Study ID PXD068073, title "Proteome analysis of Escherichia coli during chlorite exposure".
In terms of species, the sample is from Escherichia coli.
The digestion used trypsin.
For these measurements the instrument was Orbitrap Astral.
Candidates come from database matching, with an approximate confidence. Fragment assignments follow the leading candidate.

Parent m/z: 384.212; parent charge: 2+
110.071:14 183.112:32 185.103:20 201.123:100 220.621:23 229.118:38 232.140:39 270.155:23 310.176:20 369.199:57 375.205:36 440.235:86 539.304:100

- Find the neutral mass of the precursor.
  (m/z − 1.00728) × 2 = 766.409 Da.

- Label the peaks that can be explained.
  110.071 Imm-H | 201.123 a2 | 220.621 y4^2 | 229.118 b2 | 232.140 y2 | 270.155 y5^2 | 310.176 b3-H2O | 369.199 y3 | 375.205 precursor-H2O^2 | 440.235 y4 | 539.304 y5

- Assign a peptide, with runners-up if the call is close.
  EVVAHGR
Estimated confidence: 0.98